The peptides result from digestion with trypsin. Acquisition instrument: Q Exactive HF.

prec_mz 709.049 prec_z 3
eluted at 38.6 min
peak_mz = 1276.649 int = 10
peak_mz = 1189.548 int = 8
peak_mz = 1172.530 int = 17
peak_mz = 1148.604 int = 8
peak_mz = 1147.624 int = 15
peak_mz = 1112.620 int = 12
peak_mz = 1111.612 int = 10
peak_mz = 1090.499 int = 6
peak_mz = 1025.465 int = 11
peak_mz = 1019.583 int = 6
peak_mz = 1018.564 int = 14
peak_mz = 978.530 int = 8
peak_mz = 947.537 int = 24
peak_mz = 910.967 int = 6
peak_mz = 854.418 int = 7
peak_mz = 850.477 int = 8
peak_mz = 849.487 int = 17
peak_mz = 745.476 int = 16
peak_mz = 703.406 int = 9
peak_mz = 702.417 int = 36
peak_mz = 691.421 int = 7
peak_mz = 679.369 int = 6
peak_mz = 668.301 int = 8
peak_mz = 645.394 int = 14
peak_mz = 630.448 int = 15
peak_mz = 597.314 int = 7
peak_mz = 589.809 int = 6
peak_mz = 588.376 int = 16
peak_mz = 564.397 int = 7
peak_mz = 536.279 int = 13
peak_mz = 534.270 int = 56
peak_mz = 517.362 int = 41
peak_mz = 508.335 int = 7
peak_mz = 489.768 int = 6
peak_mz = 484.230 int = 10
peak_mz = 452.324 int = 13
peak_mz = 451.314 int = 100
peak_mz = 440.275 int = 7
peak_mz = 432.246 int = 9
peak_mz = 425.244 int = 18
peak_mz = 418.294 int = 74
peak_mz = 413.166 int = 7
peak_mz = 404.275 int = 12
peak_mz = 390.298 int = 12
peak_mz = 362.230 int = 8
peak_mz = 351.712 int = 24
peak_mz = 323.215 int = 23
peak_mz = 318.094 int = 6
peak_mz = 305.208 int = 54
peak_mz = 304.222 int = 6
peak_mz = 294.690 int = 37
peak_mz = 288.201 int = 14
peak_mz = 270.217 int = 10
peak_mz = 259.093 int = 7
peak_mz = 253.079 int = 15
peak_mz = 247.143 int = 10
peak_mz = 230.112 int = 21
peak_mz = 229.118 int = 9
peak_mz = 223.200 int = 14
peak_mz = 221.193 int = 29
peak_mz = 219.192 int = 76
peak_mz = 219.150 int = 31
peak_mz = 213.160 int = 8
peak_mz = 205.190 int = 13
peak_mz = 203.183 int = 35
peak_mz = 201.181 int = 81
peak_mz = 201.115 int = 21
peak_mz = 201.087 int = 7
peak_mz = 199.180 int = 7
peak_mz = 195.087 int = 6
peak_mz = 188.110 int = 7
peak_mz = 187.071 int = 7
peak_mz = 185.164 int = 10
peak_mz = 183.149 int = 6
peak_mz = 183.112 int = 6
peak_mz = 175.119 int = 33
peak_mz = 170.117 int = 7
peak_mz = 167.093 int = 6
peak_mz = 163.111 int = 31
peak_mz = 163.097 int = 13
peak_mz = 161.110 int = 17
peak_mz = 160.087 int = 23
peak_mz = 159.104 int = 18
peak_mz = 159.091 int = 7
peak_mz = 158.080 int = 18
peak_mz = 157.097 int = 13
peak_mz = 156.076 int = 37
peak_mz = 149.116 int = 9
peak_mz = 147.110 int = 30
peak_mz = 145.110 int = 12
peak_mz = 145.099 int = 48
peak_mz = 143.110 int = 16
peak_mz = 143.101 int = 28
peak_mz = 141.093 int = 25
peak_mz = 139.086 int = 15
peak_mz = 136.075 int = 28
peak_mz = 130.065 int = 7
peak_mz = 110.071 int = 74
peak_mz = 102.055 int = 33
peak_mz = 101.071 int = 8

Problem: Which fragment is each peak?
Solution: 102.055 (imm(E)), 110.071 (imm(H)), 294.690 (y2 2+), 305.208 (cleaved tag), 318.094 (internal DSD), 351.712 (y4 2+), 390.298 (a1), 418.294 (b1), 425.244 (y5 2+), 451.314 (y1), 489.768 (y6 2+), 517.362 (b2), 588.376 (y2), 589.809 (y8 2+), 630.448 (b3), 645.394 (y3), 702.417 (y4), 745.476 (b4), 849.487 (y5), 854.418 (y13 2+), 947.537 (b6), 978.530 (y6), 1018.564 (b7), 1147.624 (b8), 1276.649 (b9)

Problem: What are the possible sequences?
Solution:
* [iTRAQ8plex]-IVLDSDAEEFGGHK[iTRAQ8plex] (confidence 0.99)